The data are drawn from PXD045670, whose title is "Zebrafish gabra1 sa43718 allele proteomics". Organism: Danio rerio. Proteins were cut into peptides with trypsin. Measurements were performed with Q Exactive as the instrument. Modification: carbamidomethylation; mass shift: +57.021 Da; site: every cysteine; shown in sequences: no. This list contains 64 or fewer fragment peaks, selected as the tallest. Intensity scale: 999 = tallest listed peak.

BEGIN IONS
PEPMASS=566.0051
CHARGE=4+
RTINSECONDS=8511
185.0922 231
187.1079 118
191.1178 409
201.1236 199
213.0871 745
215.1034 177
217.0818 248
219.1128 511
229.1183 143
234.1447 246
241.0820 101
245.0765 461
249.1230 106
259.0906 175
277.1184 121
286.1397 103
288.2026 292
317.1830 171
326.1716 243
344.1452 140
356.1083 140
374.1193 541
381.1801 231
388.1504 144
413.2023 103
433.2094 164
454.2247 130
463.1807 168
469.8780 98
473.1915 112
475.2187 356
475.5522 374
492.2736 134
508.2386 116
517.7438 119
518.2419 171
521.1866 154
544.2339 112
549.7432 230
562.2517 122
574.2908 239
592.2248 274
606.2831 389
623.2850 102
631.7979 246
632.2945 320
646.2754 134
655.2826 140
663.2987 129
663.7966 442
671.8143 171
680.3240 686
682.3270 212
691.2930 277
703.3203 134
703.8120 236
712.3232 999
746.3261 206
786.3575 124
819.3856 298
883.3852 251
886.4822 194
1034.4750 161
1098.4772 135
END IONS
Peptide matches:
1. FAVDEEFPDLSQHNNHM[+15.9949]SK (prob. 0.99)
Mods: oxidation on M17
Precursor mass error: +2.6 ppm
Share of listed intensity explained: 84%
Cleavages seen: 13 of 18
Species: Danio rerio
Precursor neutral mass: 2259.991 Da
Order taken from the database: F1-A2, V3-D4, S11-Q12, S18-K19
Explained peaks: 234.14 y2, 381.18 y3, 518.24 y4, 746.33 y6, 883.39 y7, 1098.48 y9, 549.74 y9 2+, 606.28 y10 2+, 663.80 y11 2+, 712.32 y12 2+, 475.22 y12 3+, 219.11 b2, 433.21 b4, 562.25 b5, 691.29 b6, 317.18 y3-CH4SO, 682.33 y6-CH4SO, 819.39 y7-CH4SO, 1034.48 y9-CH4SO, 517.74 y9-CH4SO 2+, 631.80 y11-CH4SO 2+, 655.28 y11-NH3 2+, 680.32 y12-CH4SO 2+, 703.32 y12-H2O 2+, 703.81 y12-NH3 2+, 191.12 a2, 663.30 a6, 185.09 internal-PD-CO, 187.11 internal-VD-CO, 201.12 internal-LS, 213.09 internal-PD, 215.10 internal-VD, 217.08 internal-DE-CO, 229.12 internal-DL, 241.08 internal-EE-H2O, 245.08 internal-DE, 249.12 internal-EF-CO, 259.09 internal-EE, 277.12 internal-EF, 286.14 internal-AVD, 326.17 internal-PDL, 344.15 internal-VDE, 356.11 internal-DEE-H2O, 374.12 internal-DEE, 413.20 internal-PDLS, 473.19 internal-VDEE, 521.19 internal-DEEF, 475.55 y12 3+ isotope, 632.29 y11-CH4SO 2+ isotope